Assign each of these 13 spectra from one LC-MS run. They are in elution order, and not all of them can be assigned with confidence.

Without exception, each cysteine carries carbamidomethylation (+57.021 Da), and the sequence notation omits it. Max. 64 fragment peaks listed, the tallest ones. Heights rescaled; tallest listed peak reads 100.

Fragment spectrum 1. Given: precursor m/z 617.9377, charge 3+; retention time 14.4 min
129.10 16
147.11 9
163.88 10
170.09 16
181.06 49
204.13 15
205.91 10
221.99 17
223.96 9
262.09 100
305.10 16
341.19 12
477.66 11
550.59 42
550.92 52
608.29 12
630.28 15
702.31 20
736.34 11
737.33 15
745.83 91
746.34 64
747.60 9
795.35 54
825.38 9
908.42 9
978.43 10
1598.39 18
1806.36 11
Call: NM[Oxidation]VSGSTSYTAHEEHGK via the M+1 peak
Confidence in the match: confident
Molecular formula: C75H115N23O30S
Share of listed intensity explained: 50%
Taxon: Psylliodes chrysocephalus
Precursor neutral mass: 1850.791 Da (M+1 peak)
Labelled peaks: 262.09 (b(2)+), 745.83 (y(14)++), 795.35 (y(15)++), 702.31 (y(13)++), 129.10 (y(1)-H2O+), 630.28 (y(11)++), 204.13 (y(2)+), 737.33 (y(14)-NH3++), 341.19 (y(3)+), 736.34 (y(6)+), 908.42 (y(8)+), 147.11 (y(1)+)

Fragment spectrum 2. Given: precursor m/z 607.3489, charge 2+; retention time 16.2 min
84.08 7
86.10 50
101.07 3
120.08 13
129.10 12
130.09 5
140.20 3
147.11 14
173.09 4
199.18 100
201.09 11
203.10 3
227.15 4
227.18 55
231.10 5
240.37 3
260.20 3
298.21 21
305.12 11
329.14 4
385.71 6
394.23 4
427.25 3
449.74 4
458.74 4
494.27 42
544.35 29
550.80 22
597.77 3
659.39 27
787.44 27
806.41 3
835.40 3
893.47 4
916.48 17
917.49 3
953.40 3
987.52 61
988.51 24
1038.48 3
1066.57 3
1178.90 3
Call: IIAEQN[Deamidated]GAIRK
Confidence in the match: confident
Molecular formula: C52H92N16O17
Share of listed intensity explained: 85%
Taxon: Psylliodes chrysocephalus
Precursor neutral mass: 1212.683 Da
Labelled peaks: 199.18 (a(2)+), 987.52 (y(9)+), 227.18 (b(2)+), 86.10 (imm L/I), 494.27 (y(9)++), 544.35 (y(5)+), 787.44 (y(7)+), 659.39 (y(6)+), 550.80 (y(10)++), 298.21 (b(3)+), 916.48 (y(8)+), 147.11 (y(1)+), 129.10 (y(1)-H2O+), 201.09 (int AE), 84.08 (imm K-NH3), 385.71 (y(7)-NH3++), 130.09 (y(1)-NH3+), 173.09 (int AE-CO), 893.47 (b(9)-H2O+), 449.74 (y(8)-H2O++), 458.74 (y(8)++), 394.23 (y(7)++), 329.14 (int AEQ), 427.25 (b(4)+), 101.07 (imm Q)

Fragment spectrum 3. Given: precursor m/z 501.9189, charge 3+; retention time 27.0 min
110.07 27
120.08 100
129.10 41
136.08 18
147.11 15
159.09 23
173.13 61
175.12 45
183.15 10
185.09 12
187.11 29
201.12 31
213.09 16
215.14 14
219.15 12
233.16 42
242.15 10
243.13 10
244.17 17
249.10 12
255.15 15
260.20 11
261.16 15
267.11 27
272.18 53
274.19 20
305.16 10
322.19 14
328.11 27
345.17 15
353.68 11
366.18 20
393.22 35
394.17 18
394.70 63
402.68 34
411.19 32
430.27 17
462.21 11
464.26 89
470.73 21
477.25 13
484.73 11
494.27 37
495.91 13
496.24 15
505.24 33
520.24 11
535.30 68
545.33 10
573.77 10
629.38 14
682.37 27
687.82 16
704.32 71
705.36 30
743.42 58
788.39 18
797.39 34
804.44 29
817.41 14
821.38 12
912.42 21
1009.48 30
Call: KVEHPDDFAAAFR via the M+1 peak
Confidence in the match: confident
Molecular formula: C68H99N19O20
Share of listed intensity explained: 52%
Taxon: Psylliodes chrysocephalus
Precursor neutral mass: 1502.735 Da (M+1 peak)
Labelled peaks: 120.08 (imm F), 464.26 (y(4)+), 535.30 (y(5)+), 175.12 (y(1)+), 494.27 (b(4)+), 393.22 (y(3)+), 797.39 (y(7)+), 402.68 (b(7)-NH3++), 505.24 (y(9)++), 411.19 (b(7)++), 1009.48 (y(9)+), 267.11 (int EH), 682.37 (y(6)+), 328.11 (int PDD), 110.07 (imm H), 912.42 (y(8)+), 366.18 (int VEH), 687.82 (y(12)++), 213.09 (int PD), 345.17 (b(6)-NH3++), 496.24 (prec-NH3+++ isotope), 322.19 (y(2)+), 495.91 (prec-NH3+++), 477.25 (b(4)-NH3+), 821.38 (b(7)+), 185.09 (int PD-CO), 249.10 (int EH-H2O), 353.68 (b(6)++), 520.24 (b(9)++), 484.73 (b(8)++), 573.77 (y(10)++), 305.16 (y(2)-NH3+)

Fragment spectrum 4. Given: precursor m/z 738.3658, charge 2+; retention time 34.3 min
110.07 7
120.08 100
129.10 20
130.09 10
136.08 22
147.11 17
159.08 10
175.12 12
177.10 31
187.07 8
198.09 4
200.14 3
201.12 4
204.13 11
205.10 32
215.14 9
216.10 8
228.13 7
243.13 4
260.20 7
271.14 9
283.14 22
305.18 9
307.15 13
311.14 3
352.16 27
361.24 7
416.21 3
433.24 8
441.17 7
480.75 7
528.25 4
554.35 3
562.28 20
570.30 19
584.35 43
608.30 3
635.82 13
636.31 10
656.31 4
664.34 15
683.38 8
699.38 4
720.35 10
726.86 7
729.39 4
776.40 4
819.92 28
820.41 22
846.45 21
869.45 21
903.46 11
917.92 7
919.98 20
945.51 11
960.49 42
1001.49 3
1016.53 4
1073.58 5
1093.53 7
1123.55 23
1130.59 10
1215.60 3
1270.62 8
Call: GFFYGGYLHQTGK via the M+1 peak
Confidence in the match: probable
Molecular formula: C71H95N17O18
Share of listed intensity explained: 58%
Taxon: Psylliodes chrysocephalus
Precursor neutral mass: 1474.717 Da (M+1 peak)
Labelled peaks: 120.08 (imm F), 960.49 (y(9)+), 205.10 (b(2)+), 177.10 (a(2)+), 352.16 (b(3)+), 1123.55 (y(10)+), 136.08 (imm Y), 283.14 (int FY-CO), 846.45 (y(7)+), 129.10 (y(1)-H2O+), 562.28 (y(10)++), 570.30 (y(5)+), 147.11 (y(1)+), 903.46 (y(8)+), 204.13 (y(2)+), 159.08 (int TG), 130.09 (y(1)-NH3+), 305.18 (y(3)+), 683.38 (y(6)+), 433.24 (y(4)+), 1270.62 (y(11)+), 110.07 (imm H), 441.17 (int YGGY), 480.75 (y(9)++), 416.21 (y(4)-NH3+), 311.14 (int FY)

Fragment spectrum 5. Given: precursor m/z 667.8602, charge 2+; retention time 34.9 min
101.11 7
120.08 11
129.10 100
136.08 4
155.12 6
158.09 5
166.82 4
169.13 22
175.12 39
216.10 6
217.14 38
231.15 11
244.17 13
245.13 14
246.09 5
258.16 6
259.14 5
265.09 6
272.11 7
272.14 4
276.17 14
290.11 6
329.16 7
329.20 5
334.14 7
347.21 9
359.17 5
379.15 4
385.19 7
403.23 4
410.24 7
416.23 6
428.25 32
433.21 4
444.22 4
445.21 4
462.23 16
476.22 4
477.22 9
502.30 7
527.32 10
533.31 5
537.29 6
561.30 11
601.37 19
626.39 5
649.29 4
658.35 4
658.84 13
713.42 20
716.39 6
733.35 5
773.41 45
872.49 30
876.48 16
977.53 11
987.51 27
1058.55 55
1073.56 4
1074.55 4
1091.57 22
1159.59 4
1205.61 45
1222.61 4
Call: KFADVGDVVIDR via the M+1 peak
Confidence in the match: confident
Molecular formula: C59H96N16O19
Share of listed intensity explained: 49%
Taxon: Psylliodes chrysocephalus
Precursor neutral mass: 1333.706 Da (M+1 peak)
Labelled peaks: 1058.55 (y(10)+), 773.41 (y(7)+), 1205.61 (y(11)+), 175.12 (y(1)+), 872.49 (y(8)+), 987.51 (y(9)+), 601.37 (y(5)+), 462.23 (b(4)+), 276.17 (b(2)+), 658.84 (prec-NH3++), 561.30 (b(5)+), 120.08 (imm F), 347.21 (b(3)+), 101.11 (a(1)+), 334.14 (int FAD), 502.30 (y(4)+), 258.16 (b(2)-H2O+), 716.39 (y(6)+), 158.09 (y(1)-NH3+), 259.14 (b(2)-NH3+), 533.31 (a(5)+), 329.20 (b(3)-H2O+), 733.35 (b(7)+), 272.14 (y(2)-H2O+), 445.21 (b(4)-NH3+), 444.22 (b(4)-H2O+), 658.35 (prec-H2O++), 1159.59 (b(11)+), 403.23 (y(3)+), 433.21 (int FADV)

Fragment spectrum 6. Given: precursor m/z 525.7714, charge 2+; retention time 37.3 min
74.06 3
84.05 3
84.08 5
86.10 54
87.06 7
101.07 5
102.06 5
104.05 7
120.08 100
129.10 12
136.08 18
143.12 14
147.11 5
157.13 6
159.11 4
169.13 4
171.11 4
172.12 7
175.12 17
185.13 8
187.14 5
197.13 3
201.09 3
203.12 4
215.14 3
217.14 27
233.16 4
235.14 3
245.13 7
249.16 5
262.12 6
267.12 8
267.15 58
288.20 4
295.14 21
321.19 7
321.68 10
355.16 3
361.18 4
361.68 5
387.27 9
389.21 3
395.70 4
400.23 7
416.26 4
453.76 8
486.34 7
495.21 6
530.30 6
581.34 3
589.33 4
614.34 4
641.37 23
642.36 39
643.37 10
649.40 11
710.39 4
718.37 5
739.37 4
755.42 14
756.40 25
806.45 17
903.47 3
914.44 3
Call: FFNPQ[Deamidated]QLR
Confidence in the match: likely
Not ruled out: FFN[Deamidated]PQQLR, unlikely
Positional isomers that this scan does not fully resolve.
Taxon: Psylliodes chrysocephalus
Precursor neutral mass: 1049.528 Da
Labelled peaks, assuming the first: 120.08 (imm F), 267.15 (a(2)+), 86.10 (imm L/I), 642.36 (y(5)+), 756.40 (y(6)+), 295.14 (b(2)+), 175.12 (y(1)+), 321.68 (y(5)++), 87.06 (imm N), 262.12 (int FN), 101.07 (imm Q), 416.26 (y(3)+), 288.20 (y(2)+), 739.37 (y(6)-NH3+), 84.05 (imm Q-NH3), 903.47 (y(7)+), 355.16 (int PQ[Deamidated]Q)

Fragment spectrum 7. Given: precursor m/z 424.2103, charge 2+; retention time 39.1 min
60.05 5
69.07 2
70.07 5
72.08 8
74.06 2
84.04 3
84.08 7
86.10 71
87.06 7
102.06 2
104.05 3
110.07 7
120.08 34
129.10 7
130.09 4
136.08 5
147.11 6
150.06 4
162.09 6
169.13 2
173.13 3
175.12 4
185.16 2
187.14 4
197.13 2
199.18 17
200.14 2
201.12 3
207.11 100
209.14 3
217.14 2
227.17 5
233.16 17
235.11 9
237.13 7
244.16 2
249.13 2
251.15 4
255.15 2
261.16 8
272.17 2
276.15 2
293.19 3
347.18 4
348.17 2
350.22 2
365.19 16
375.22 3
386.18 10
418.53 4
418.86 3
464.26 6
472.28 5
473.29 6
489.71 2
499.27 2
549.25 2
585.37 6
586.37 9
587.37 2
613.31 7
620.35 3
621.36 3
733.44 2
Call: SFNLHVM
Confidence in the match: possible
Precursor neutral mass: 846.406 Da
Labelled peaks: 207.11 (a(2)+), 86.10 (imm L/I), 120.08 (imm F), 365.19 (int NLH), 386.18 (y(3)+), 235.11 (b(2)+), 72.08 (imm V), 87.06 (imm N), 237.13 (int HV), 110.07 (imm H), 613.31 (y(5)+), 464.26 (int NLHV), 60.05 (a(1)+), 251.15 (int LH), 150.06 (y(1)+), 104.05 (imm M), 209.14 (int HV-CO), 350.22 (int LHV), 499.27 (y(4)+), 249.13 (y(2)+)

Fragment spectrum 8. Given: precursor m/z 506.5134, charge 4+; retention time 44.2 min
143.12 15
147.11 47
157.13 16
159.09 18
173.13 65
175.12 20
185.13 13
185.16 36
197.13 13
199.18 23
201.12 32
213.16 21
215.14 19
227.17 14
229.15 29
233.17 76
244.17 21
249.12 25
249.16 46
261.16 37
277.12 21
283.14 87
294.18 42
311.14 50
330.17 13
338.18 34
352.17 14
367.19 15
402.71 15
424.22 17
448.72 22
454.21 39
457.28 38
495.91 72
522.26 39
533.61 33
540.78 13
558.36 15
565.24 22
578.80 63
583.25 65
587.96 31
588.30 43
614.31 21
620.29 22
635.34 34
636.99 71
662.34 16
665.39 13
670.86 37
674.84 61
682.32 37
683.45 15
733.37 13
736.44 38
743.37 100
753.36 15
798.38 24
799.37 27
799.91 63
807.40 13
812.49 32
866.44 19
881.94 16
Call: LFYLHNRPDLAVECFK via the M+1 peak
Confidence in the match: confident
Molecular formula: C94H140N24O24S
Share of listed intensity explained: 58%
Taxon: Psylliodes chrysocephalus
Precursor neutral mass: 2022.024 Da (M+1 peak)
Labelled peaks: 743.37 (y(12)++), 283.14 (int FY-CO), 233.17 (a(2)+), 495.91 (y(12)+++), 636.99 (y(15)+++), 583.25 (y(4)+), 799.91 (y(13)++), 578.80 (b(9)++), 674.84 (y(11)++), 311.14 (int FY), 147.11 (y(1)+), 588.30 (y(14)+++ isotope), 294.18 (y(2)+), 454.21 (y(3)+), 261.16 (b(2)+), 682.32 (y(5)+), 670.86 (b(11)++), 635.34 (b(10)++), 533.61 (y(13)+++), 587.96 (y(14)+++), 565.24 (y(4)-H2O+), 866.44 (y(7)+), 424.22 (b(3)+), 662.34 (b(11)-NH3++), 157.13 (int LA-CO), 753.36 (y(6)+), 185.13 (int LA)

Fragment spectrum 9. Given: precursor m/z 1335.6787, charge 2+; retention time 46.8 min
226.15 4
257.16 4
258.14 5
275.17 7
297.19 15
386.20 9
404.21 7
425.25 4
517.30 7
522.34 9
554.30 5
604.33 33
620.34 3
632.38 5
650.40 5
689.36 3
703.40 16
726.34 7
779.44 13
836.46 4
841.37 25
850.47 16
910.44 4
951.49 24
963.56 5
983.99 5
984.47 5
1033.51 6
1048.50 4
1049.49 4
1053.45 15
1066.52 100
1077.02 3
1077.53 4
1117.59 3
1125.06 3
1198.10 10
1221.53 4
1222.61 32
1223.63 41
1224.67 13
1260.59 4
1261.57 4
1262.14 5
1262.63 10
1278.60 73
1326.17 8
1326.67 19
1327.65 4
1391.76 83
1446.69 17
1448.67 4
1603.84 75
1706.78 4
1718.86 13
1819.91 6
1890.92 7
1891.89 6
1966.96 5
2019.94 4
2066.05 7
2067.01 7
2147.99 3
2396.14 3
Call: PKPAKQEGDDPDPAPYLFVSLEQK via the M+1 peak
Confidence in the match: confident
Molecular formula: C121H185N29O39
Share of listed intensity explained: 82%
Taxon: Psylliodes chrysocephalus
Precursor neutral mass: 2669.343 Da (M+1 peak)
Labelled peaks: 1066.52 (b(10)+), 1391.76 (y(12)+), 1603.84 (y(14)+), 1278.60 (b(12)+), 604.33 (y(5)+), 1222.61 (y(22)++), 951.49 (b(9)+), 1326.67 (prec-NH3++), 1446.69 (b(14)+), 850.47 (y(7)+), 703.40 (y(6)+), 297.19 (int KPA), 779.44 (b(7)+), 1718.86 (y(15)+), 1198.10 (b(22)++), 386.20 (y(3)-H2O+), 522.34 (b(5)+), 1326.17 (prec-H2O++), 275.17 (y(2)+), 517.30 (y(4)+), 2066.05 (b(19)+), 404.21 (y(3)+), 1890.92 (y(17)+), 1033.51 (b(19)++), 1819.91 (b(17)+), 963.56 (y(8)+), 632.38 (b(6)-H2O+), 983.99 (b(18)++), 650.40 (b(6)+), 258.14 (y(2)-NH3+), 1262.14 (b(23)++), 554.30 (int PAKQE), 1966.96 (b(18)+), 1260.59 (b(12)-H2O+), 425.25 (int PAKQ), 257.16 (y(2)-H2O+), 1049.49 (b(10)-NH3+), 2019.94 (y(18)+), 1048.50 (b(10)-H2O+), 226.15 (b(2)+), 1706.78 (b(16)+), 836.46 (b(8)+), 1261.57 (b(12)-NH3+), 910.44 (b(17)++), 620.34 (int PYLFV), 1125.06 (b(21)-NH3++), 689.36 (int PAPYLF), 2147.99 (y(19)+), 1077.02 (b(20)++)

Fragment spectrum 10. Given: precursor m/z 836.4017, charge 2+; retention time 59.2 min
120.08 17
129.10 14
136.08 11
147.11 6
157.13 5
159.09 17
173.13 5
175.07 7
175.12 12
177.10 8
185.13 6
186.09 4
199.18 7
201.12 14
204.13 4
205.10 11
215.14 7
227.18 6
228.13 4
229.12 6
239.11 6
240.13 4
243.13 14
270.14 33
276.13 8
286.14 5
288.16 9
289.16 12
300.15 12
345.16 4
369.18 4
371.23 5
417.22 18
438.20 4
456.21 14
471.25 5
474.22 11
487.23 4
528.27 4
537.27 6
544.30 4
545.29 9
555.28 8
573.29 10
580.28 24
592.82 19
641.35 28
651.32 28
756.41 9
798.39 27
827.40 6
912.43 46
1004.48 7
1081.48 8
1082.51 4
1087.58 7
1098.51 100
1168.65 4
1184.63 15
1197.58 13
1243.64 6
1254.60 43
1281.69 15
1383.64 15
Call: SSLEGVWNFAYQNR via the M+1 peak
Confidence in the match: confident
Molecular formula: C75H107N21O23
Share of listed intensity explained: 63%
Taxon: Psylliodes chrysocephalus
Precursor neutral mass: 1670.789 Da (M+1 peak)
Labelled peaks: 1098.51 (y(8)+), 912.43 (y(7)+), 270.14 (b(3)-H2O+), 651.32 (y(5)+), 798.39 (y(6)+), 580.28 (y(4)+), 417.22 (y(3)+), 159.09 (imm W), 120.08 (imm F), 1383.64 (y(11)+), 243.13 (int LE), 201.12 (int SL), 456.21 (b(5)-H2O+), 1197.58 (y(9)+), 300.15 (int LEG), 175.12 (y(1)+), 289.16 (y(2)+), 136.08 (imm Y), 474.22 (b(5)+), 573.29 (b(6)+), 288.16 (b(3)+), 545.29 (a(6)+), 555.28 (b(6)-H2O+), 1081.48 (y(8)-NH3+), 175.07 (b(2)+), 215.14 (int LE-CO), 286.14 (int EGV), 173.13 (int SL-CO)

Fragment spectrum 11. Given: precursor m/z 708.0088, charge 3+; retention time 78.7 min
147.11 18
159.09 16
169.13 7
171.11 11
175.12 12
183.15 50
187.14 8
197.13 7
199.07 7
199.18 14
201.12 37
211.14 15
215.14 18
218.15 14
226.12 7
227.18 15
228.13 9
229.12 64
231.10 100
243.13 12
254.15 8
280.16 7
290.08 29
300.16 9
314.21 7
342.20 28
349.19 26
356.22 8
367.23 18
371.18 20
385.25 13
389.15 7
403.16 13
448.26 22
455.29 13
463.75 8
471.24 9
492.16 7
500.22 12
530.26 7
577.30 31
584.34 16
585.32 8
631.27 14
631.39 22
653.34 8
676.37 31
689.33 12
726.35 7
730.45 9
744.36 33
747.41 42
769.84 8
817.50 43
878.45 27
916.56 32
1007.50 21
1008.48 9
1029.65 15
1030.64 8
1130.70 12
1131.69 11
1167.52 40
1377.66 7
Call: VEILECPICEMAVEVMAK via the M+1 peak
Confidence in the match: confident
Molecular formula: C90H153N21O29S4
Share of listed intensity explained: 61%
Taxon: Psylliodes chrysocephalus
Precursor neutral mass: 2121.005 Da (M+1 peak)
Labelled peaks: 229.12 (b(2)+), 183.15 (int PI-CO), 747.41 (y(7)+), 1167.52 (y(10)+), 201.12 (a(2)+), 744.36 (b(6)+), 577.30 (y(5)+), 676.37 (y(6)+), 290.08 (int EC), 342.20 (b(3)+), 878.45 (y(8)+), 349.19 (y(3)+), 448.26 (y(4)+), 1007.50 (y(9)+), 371.18 (int CPI), 215.14 (int EI-CO), 147.11 (y(1)+), 584.34 (b(5)+), 227.18 (int IL), 211.14 (int PI), 199.18 (int IL-CO), 218.15 (y(2)+), 455.29 (b(4)+), 500.22 (int LECP), 689.33 (y(12)++), 243.13 (int EI), 171.11 (int AV), 300.16 (int AVE), 356.22 (int EIL), 726.35 (b(6)-H2O+), 492.16 (int CEMA), 314.21 (a(3)+), 1377.66 (y(12)+)

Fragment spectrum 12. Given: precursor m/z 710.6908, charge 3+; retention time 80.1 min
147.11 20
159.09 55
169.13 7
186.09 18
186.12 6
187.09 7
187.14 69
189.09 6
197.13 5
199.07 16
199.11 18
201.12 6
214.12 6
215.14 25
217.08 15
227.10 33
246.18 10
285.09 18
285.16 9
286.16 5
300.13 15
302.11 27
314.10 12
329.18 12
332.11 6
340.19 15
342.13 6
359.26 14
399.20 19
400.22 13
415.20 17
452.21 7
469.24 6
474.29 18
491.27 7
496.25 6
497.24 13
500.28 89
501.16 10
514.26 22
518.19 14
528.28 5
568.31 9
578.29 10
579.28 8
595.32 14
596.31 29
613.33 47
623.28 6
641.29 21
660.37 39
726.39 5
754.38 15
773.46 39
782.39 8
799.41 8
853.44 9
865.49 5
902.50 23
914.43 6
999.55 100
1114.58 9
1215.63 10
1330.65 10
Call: TLNANVWDTDPELWDLVK via the M+1 peak
Confidence in the match: confident
Molecular formula: C97H145N23O31
Share of listed intensity explained: 90%
Taxon: Psylliodes chrysocephalus
Precursor neutral mass: 2129.051 Da (M+1 peak)
Labelled peaks: 999.55 (y(8)+), 500.28 (y(8)++), 187.14 (a(2)+), 159.09 (imm W), 613.33 (b(6)+), 773.46 (y(6)+), 660.37 (y(5)+), 227.10 (int PE), 596.31 (b(6)-NH3+), 302.11 (int WD), 215.14 (b(2)+), 902.50 (y(7)+), 514.26 (b(5)+), 641.29 (int PELWD), 147.11 (y(1)+), 399.20 (int NANV), 474.29 (y(4)+), 199.11 (int PE-CO), 186.09 (int NA), 415.20 (int LWD), 199.07 (int DT-H2O), 754.38 (int PELWDL), 300.13 (int NAN), 217.08 (int DT), 340.19 (int PEL), 595.32 (b(6)-H2O+), 359.26 (y(3)+), 518.19 (int WDTD), 400.22 (b(4)+), 497.24 (b(5)-NH3+), 329.18 (b(3)+), 314.10 (int DTD-H2O), 1330.65 (y(11)+), 246.18 (y(2)+), 1215.63 (y(10)+), 1114.58 (y(9)+), 285.16 (int ANV), 782.39 (b(7)-NH3+), 799.41 (b(7)+), 491.27 (y(8)-H2O++), 496.25 (b(5)-H2O+), 342.13 (int DPE), 332.11 (int DTD), 214.12 (int NV), 186.12 (int NV-CO), 189.09 (int DT-CO), 914.43 (b(8)+), 528.28 (int LWDL), 197.13 (b(2)-H2O+), 286.16 (int VW)

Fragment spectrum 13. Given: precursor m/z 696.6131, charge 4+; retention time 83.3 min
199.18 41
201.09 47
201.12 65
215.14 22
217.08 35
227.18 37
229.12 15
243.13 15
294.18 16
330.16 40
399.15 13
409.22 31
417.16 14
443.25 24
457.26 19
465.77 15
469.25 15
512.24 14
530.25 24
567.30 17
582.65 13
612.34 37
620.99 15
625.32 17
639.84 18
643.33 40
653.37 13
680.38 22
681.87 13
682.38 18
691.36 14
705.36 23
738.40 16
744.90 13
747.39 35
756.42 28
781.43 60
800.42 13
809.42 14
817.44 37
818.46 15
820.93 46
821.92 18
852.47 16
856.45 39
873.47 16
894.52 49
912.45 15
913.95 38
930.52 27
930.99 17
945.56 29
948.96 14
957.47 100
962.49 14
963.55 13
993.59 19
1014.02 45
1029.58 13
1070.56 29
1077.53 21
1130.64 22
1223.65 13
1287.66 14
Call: AESELLLLSDAFMTMHVIGAAINHAK via the M+1 peak
Confidence in the match: confident
Molecular formula: C123H200N32O37S2
Share of listed intensity explained: 63%
Taxon: Psylliodes chrysocephalus
Precursor neutral mass: 2782.423 Da (M+1 peak)
Labelled peaks: 957.47 (y(18)++), 201.12 (y(2)-NH3+), 781.43 (y(8)+), 894.52 (y(9)+), 201.09 (b(2)+), 820.93 (y(15)++), 1014.02 (y(19)++), 199.18 (int LL-CO), 330.16 (int SEL), 643.33 (b(6)+), 856.45 (y(16)++), 913.95 (y(17)++), 227.18 (int LL), 747.39 (y(14)++), 217.08 (int ES), 1070.56 (y(20)++), 756.42 (b(7)+), 530.25 (b(5)+), 443.25 (int SELL), 1130.64 (y(11)+), 215.14 (int EL-CO), 993.59 (y(10)+), 625.32 (b(6)-H2O+), 738.40 (b(7)-H2O+), 243.13 (int EL), 469.25 (y(4)+), 948.96 (y(18)-NH3++), 417.16 (b(4)+), 512.24 (b(5)-H2O+), 681.87 (y(13)++), 399.15 (b(4)-H2O+), 653.37 (y(6)+)

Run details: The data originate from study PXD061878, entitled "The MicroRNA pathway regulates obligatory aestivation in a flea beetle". Sample origin: Psylliodes chrysocephalus. Experimental condition: material: whole body, adult females (pool of 4). Protease for the digest: trypsin. Data were collected with HCD fragmentation on Q Exactive.